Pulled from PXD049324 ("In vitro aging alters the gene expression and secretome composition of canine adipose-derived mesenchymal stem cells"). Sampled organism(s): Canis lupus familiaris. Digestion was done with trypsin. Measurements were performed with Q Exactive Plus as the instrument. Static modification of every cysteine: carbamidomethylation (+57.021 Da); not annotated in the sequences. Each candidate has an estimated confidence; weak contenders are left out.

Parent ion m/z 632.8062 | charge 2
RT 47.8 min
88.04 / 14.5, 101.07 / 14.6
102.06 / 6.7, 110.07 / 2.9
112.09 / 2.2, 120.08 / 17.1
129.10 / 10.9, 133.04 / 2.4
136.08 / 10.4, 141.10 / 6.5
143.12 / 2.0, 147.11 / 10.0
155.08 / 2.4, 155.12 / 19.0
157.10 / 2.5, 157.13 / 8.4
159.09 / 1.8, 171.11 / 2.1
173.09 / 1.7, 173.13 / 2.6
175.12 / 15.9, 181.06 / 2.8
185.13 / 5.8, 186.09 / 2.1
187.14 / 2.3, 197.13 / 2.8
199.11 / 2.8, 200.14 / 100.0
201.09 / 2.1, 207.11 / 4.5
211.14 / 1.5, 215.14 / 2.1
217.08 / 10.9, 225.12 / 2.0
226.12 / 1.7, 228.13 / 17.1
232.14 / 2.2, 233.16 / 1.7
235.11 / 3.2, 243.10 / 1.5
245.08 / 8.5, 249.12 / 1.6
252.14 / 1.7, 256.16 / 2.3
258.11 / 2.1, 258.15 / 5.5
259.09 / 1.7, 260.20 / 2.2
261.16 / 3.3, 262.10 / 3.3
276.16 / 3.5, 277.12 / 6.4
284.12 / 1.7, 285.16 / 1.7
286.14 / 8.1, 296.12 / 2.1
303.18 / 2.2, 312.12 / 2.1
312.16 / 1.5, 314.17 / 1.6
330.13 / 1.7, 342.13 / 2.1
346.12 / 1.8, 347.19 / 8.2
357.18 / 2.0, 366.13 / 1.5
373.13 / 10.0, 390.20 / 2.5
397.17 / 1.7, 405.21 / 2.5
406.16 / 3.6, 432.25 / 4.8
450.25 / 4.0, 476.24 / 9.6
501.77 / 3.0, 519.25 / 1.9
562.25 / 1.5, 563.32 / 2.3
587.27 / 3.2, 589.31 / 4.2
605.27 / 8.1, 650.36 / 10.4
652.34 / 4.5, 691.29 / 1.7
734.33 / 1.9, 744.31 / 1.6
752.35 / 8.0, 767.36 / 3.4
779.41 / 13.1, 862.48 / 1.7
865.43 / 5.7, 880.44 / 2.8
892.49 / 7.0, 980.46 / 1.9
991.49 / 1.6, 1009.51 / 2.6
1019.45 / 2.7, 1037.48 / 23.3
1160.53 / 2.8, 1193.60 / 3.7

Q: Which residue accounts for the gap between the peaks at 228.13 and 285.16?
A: A residue mass of 57.02, that of glycine (G), matches the observed gap of 57.03.

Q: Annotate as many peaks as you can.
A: 147.11 y1; 276.16 y2; 347.19 y3; 476.24 y4; 605.27 y5; 752.35 y6; 865.43 y7; 980.46 y8; 1037.48 y9; 519.25 y9^2; 228.13 b2; 285.16 b3; 129.10 y1-H2O; 258.15 y2-H2O; 587.27 y5-H2O; 734.33 y6-H2O; 1019.45 y9-H2O; 200.14 a2; 143.12 internal IG-CO; 171.11 internal IG; 173.09 internal EA-CO; 201.09 internal EA; 233.16 internal LF-CO; 249.12 internal FE-CO; 259.09 internal EE; 261.16 internal LF; 277.12 internal FE; 286.14 internal IGD; 312.12 internal EEA-H2O; 330.13 internal EEA; 390.20 internal LFE; 406.16 internal FEE; 88.04 D immonium; 102.06 E immonium; 120.08 F immonium

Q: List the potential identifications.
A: NIGDLFEEAEK
Assignment confidence: confident, 99%

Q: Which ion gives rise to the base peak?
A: The ion at m/z 200.14 is a2, corresponding to the first 2 residues (NI), charge 1+, minus CO.

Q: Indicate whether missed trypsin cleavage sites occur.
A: No missed sites.